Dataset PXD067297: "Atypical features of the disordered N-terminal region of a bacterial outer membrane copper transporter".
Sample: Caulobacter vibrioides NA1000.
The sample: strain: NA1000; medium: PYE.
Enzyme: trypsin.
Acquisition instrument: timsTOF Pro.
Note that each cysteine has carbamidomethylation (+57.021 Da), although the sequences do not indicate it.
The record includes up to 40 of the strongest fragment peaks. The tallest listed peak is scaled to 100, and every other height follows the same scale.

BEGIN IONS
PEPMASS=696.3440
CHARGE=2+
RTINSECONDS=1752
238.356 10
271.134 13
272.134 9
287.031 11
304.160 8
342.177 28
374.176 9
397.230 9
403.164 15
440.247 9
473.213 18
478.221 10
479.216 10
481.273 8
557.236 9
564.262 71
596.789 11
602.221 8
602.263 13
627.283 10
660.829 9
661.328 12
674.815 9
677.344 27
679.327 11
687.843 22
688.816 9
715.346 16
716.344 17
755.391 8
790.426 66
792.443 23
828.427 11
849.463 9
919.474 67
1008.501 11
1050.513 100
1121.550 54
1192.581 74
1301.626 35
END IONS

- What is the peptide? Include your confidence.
  AQAAMQ[+0.9840]LIDSGSAK
Probability correct: 99%

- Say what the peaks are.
  342.177,b4
374.176,internal MQ[+0.9840]L
403.164,internal AAMQ[+0.9840]
473.213,b5
564.262,y6
596.789,y12 2+
602.263,b6
660.829,y13 2+
661.328,y13 2+ 13C
677.344,y7
687.843,prec-NH3 2+
715.346,b7
790.426,y8
828.427,b8
919.474,y9
1050.513,y10
1121.550,y11
1192.581,y12